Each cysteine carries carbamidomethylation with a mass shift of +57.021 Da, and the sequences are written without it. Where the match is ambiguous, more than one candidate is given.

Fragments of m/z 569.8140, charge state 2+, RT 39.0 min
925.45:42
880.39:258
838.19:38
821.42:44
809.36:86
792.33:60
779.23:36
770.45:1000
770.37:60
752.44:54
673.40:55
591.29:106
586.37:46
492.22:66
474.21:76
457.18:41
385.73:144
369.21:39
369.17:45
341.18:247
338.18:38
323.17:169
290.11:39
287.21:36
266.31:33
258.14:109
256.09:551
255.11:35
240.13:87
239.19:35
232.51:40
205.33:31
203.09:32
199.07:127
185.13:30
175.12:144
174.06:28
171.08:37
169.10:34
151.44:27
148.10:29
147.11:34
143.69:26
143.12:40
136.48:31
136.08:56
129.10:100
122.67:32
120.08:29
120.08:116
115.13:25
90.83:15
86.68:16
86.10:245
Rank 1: [Delta:H(2)C(2)]-GDGIPSAIINR (probable)
Monoisotopic mass: 1137.6142 Da
Explained intensity: 55%
Bond coverage: 6 of 10
Observed mass: 1137.613 Da
Residues whose order the peaks leave open: G1-D2, A7-N10
Explained peaks:
- y1+ +R, 175.12
- y5+, 586.37
- y6+ +S, 673.40
- y7+ +P, 770.45
- y7++, 385.73
- b2+ +[Delta:H(2)C(2)]-GD, 199.07
- b3+ +G, 256.09
- b4+ +I, 369.17
- y7-H2O+, 752.44
- a2+, 171.08
- a4+, 341.18
- int AI, 185.13
- int IPSA, 369.21
- imm L/I, 86.10

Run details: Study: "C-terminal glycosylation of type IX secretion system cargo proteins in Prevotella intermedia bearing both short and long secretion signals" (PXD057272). The sample was obtained from Prevotella intermedia ATCC 25611 = DSM 20706. Experimental condition: strain: ATCC 25611; medium: brain-heart infusion and tryptic soy broth with hemin, vitamin K and cysteine; time: 24 h growth. Enzyme: trypsin. Measured on Orbitrap Fusion Lumos.